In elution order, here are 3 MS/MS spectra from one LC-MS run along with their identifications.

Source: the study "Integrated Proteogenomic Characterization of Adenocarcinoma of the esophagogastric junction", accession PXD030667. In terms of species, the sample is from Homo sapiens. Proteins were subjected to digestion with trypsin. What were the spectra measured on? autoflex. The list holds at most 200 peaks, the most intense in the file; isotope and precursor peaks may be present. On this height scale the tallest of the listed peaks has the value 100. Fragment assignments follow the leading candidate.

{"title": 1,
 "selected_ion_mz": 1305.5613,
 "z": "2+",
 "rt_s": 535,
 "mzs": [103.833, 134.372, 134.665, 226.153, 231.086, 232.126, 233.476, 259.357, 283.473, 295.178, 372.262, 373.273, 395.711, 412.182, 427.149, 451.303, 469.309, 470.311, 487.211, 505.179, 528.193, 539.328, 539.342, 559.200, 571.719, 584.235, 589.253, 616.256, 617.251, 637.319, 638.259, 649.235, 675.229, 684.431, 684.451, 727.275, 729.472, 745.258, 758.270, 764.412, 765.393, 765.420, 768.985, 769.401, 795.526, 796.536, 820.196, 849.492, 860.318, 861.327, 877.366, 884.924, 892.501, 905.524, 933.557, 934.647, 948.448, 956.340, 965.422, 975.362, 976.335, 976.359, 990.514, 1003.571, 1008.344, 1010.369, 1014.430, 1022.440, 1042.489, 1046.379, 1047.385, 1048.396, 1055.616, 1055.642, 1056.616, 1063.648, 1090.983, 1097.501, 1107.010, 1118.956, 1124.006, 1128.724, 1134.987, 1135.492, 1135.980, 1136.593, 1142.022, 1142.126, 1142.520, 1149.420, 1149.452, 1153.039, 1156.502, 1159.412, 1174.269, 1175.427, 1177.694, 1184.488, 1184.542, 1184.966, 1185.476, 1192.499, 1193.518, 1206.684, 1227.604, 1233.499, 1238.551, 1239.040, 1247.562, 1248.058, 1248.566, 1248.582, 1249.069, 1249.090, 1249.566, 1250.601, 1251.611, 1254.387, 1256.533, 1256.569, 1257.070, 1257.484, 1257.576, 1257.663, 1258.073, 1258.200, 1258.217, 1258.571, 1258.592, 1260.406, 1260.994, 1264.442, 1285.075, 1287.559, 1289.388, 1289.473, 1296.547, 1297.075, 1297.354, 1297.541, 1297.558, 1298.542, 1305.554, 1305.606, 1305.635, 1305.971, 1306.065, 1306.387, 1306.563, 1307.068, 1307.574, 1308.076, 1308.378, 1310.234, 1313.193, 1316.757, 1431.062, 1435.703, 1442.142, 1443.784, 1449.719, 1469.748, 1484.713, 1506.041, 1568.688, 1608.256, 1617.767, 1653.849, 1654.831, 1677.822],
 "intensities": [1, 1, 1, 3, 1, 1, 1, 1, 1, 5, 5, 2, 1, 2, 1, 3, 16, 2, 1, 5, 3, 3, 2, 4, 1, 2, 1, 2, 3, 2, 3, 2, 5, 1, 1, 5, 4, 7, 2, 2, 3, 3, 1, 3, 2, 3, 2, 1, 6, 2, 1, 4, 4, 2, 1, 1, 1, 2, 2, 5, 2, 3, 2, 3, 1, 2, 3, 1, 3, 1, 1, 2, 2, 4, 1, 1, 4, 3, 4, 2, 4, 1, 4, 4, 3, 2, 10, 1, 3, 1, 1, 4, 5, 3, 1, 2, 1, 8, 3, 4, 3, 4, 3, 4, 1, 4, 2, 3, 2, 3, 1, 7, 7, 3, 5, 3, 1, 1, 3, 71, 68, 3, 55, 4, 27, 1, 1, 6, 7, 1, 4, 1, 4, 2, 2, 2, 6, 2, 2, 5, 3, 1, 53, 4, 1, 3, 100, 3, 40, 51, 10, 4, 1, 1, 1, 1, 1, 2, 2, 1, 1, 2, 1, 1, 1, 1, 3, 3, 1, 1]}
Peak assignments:
y_2-H2O	226.15
y_3	372.26
b_4-H2O	412.18
y_4-H2O	451.30
y_4	469.31
y_4 isotope	470.31
b_5	487.21
b_6	616.26
b_7-H2O	727.28
y_6	764.41
y_14-H3PO4(2+)	769.40
b_8	860.32
b_8 isotope	861.33
y_7	892.50
b_9	975.36
b_9 isotope	976.36
y_8-NH3	990.51
b_19-H3PO4(2+)	1022.44
b_10	1046.38
b_10 isotope	1047.39
y_19(2+)	1090.98
b_21-H3PO4(2+)	1134.99
b_21-H3PO4(2+) isotope	1135.49
b_11	1175.43
y_10	1250.60
y_10 isotope	1251.61
precursor-H3PO4(2+)	1256.57
precursor-H3PO4(2+) isotope	1257.07
precursor-H3PO4(2+) 2nd isotope	1257.58
precursor-H3PO4(2+) 3rd isotope	1258.07
precursor-H2O(2+)	1296.55
precursor-NH3(2+)	1297.08
precursor(2+)	1305.55
y_12	1435.70
y_14-H2O	1617.77
Shortlist:
1. TEAQGEEDDAEGQDQDKKS(ph)PKPK, probability 0.99

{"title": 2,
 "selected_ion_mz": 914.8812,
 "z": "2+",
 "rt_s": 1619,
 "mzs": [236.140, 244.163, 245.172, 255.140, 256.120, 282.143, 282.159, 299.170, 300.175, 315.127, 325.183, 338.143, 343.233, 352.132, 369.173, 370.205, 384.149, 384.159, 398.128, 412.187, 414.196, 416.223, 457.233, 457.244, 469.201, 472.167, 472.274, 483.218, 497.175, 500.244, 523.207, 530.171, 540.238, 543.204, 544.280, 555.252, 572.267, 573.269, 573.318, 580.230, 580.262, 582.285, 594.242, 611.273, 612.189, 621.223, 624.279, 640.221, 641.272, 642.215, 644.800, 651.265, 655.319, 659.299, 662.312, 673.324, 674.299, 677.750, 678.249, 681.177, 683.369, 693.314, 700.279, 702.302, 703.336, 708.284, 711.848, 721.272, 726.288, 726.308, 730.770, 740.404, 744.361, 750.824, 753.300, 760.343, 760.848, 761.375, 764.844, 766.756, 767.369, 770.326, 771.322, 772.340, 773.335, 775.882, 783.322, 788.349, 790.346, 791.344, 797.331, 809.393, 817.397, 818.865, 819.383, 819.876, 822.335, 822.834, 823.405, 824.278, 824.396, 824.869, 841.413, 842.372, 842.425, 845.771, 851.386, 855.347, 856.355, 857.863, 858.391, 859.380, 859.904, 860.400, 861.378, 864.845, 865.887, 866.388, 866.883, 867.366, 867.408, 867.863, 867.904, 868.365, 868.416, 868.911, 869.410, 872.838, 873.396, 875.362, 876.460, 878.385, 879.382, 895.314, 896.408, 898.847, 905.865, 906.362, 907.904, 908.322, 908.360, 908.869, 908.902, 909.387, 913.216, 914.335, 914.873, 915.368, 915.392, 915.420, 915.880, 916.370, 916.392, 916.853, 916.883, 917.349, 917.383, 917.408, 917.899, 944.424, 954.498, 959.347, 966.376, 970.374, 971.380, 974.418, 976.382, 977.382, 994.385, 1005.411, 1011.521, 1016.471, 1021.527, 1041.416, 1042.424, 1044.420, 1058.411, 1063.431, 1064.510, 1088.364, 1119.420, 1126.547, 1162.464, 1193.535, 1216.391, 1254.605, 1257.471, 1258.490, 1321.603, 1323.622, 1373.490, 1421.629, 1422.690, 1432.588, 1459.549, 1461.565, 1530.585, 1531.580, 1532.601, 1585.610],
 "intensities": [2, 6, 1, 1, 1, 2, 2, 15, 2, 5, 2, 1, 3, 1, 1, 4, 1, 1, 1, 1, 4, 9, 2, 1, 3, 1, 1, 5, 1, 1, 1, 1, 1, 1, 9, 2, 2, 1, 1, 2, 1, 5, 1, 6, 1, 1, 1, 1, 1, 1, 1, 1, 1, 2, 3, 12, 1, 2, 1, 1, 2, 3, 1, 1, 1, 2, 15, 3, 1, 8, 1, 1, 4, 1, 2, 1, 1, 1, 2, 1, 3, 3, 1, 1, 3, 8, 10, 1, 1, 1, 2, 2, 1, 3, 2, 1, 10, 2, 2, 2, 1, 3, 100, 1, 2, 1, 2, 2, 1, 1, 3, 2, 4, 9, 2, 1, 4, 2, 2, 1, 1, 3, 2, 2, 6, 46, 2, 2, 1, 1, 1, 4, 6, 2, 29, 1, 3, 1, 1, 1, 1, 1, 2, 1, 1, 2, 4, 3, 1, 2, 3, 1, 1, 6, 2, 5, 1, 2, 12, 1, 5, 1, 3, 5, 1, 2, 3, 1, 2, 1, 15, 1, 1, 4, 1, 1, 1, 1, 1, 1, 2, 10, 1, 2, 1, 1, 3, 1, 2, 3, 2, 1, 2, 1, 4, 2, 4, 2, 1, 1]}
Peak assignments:
y_2	244.16
b_3-NH3	282.14
b_3	299.17
b_3 isotope	300.18
y_3	343.23
b_4	370.21
b_5	457.24
y_4	472.27
b_6	572.27
b_6 isotope	573.27
y_5	573.32
y_11-H3PO4(2+)	580.26
b_7	659.30
y_12-H2O(2+)	677.75
y_12-H2O(2+) isotope	678.25
y_13-H2O(2+)	721.27
a_8	760.34
b_8-H2O	770.33
y_15-H3PO4(2+)	773.34
b_8	788.35
y_15(2+)	822.34
y_15(2+) isotope	822.83
y_7	855.35
y_7 isotope	856.36
y_16(2+)	857.86
b_9	859.38
precursor-H3PO4(2+)	865.89
precursor-H3PO4(2+) isotope	866.39
precursor-H3PO4(2+) 2nd isotope	866.88
precursor-H2O(2+)	905.87
precursor-H2O(2+) isotope	906.36
precursor(2+)	914.87
precursor(2+) isotope	915.37
y_8	970.37
y_8 isotope	971.38
b_10	974.42
y_9	1041.42
y_9 isotope	1042.42
y_11	1257.47
y_14-H3PO4	1432.59
y_13	1459.55
y_14	1530.59
y_14 isotope	1531.58
b_15	1585.61
Shortlist:
1. NAIASDSEADS(ph)DTEVPK, probability 0.90
2. NAIASDSEADSDT(ph)EVPK, probability 0.10
The doubt is over which residue is modified.

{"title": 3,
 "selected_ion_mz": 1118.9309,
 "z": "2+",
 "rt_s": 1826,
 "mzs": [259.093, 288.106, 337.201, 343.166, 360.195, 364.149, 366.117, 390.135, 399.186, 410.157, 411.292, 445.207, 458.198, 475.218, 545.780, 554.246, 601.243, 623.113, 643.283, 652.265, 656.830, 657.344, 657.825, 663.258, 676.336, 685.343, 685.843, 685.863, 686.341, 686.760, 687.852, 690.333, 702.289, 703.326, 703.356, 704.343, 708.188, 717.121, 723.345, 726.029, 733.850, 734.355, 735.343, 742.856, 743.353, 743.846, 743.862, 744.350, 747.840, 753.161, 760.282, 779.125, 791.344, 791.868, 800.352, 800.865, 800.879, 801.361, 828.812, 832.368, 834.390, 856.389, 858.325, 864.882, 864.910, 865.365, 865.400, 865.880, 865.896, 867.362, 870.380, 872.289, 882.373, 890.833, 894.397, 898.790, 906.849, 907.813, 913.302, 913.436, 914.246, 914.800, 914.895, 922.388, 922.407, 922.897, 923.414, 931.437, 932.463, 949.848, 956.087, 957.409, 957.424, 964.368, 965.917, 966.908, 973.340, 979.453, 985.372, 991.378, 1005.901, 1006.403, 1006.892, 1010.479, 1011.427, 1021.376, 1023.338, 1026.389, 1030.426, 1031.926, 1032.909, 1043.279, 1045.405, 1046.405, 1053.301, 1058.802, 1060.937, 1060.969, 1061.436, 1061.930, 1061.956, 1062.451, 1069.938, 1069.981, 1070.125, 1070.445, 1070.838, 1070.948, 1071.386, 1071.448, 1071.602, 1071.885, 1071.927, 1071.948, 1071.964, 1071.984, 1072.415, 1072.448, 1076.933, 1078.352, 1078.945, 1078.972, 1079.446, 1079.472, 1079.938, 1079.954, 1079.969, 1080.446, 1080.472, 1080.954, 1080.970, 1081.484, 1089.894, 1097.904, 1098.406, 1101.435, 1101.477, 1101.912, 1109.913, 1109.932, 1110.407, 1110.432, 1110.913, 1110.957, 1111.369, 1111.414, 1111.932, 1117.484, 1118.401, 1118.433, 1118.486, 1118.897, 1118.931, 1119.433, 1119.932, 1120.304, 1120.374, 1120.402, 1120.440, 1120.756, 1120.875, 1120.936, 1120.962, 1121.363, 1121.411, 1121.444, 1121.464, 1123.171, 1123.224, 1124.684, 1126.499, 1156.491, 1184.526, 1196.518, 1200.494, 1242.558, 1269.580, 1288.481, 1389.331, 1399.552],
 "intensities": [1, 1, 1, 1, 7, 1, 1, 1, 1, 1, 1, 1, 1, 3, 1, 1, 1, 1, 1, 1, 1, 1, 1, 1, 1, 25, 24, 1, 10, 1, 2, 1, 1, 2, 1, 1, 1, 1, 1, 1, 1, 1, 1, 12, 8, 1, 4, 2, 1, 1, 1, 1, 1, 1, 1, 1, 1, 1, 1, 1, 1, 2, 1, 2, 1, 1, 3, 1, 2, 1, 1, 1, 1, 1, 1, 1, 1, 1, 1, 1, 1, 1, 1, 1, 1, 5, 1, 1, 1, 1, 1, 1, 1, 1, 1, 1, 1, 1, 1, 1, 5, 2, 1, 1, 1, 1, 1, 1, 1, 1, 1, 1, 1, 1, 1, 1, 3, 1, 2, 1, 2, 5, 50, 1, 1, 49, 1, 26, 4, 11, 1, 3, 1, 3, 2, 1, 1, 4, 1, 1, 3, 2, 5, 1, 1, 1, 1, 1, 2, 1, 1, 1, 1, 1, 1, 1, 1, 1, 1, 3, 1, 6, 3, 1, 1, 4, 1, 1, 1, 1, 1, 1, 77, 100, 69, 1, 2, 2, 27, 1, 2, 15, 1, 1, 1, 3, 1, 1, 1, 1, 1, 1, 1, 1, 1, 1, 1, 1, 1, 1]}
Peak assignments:
y_3-NH3	343.17
y_3	360.20
y_4-NH3	458.20
y_4	475.22
y_11(2+)	656.83
y_12-H2O(2+)	676.34
y_12(2+)	685.34
y_12(2+) isotope	685.84
y_12(2+) 2nd isotope	686.34
y_6	703.33
y_13-H2O(2+)	733.85
y_13-NH3(2+)	734.36
y_13(2+)	742.86
y_13(2+) isotope	743.35
y_13(2+) 2nd isotope	743.86
b_6	753.16
y_14-H2O(2+)	791.34
y_14(2+)	800.35
y_7	832.37
y_15-NH3(2+)	856.39
y_15(2+)	864.88
y_8-H2O	913.44
y_16(2+)	922.39
y_8	931.44
y_17(2+)	1005.90
y_17(2+) isotope	1006.40
b_18-NH3(2+)	1023.34
precursor-H3PO4(2+)	1069.94
precursor-H3PO4(2+) isotope	1070.45
precursor-H3PO4(2+) 2nd isotope	1070.95
precursor-H3PO4(2+) 3rd isotope	1071.45
precursor-H2O(2+)	1109.93
precursor-NH3(2+)	1110.43
Shortlist:
1. (pyro)-QDS(ph)DEDDGPQRVEEVDQGR, probability 0.99